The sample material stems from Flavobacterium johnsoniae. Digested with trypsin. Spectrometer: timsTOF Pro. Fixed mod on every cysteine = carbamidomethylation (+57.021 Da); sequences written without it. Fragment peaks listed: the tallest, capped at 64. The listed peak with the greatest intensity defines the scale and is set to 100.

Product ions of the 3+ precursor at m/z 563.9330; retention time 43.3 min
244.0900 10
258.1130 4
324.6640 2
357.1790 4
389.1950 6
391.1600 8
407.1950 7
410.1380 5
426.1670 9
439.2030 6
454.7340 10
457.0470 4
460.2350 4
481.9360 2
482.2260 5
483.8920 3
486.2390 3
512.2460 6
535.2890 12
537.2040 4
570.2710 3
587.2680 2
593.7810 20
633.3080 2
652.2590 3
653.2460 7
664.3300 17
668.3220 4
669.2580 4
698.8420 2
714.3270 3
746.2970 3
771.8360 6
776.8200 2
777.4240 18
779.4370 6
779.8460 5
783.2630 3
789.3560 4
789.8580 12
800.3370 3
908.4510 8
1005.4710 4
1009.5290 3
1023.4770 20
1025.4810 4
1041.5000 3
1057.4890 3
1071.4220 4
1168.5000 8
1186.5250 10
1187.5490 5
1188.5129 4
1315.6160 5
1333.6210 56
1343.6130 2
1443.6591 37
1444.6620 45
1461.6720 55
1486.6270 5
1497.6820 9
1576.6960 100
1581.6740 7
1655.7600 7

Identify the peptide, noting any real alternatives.
IDQFYDMIEKEMK (confidence 99%)

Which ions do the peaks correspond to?
y12	1576.6960
y10	1333.6210
y11	1461.6720
y11-NH3	1444.6620
y11-H2O	1443.6591
y8	1023.4770
y9²⁺	593.7810
y6	777.4240
y5	664.3300
y4	535.2890
internal DQ	244.0900
y9	1186.5250
y7²⁺	454.7340
internal FYD	426.1670
y7	908.4510
internal DQF	391.1600
y3	407.1950
y8²⁺	512.2460
y12-H2O²⁺	779.8460
internal YDM	410.1380
y10-H2O	1315.6160
b3	357.1790
y8-H2O	1005.4710
b4-H2O	486.2390
b10-H2O²⁺	633.3080

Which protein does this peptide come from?
Chemotaxis protein MotB (SAMN05444388_11065, A0A1M5SNU0), residues 261 to 273 (other genes whose proteins hold it: 1).

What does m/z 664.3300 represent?
The peak at m/z 664.3300 comes from y5, that is, the last 5 residues (EKEMK), charge 1+.

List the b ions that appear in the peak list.
b3.

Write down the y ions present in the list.
y3, y4, y5, y6, y7, y8, y9, y10, y11 and y12.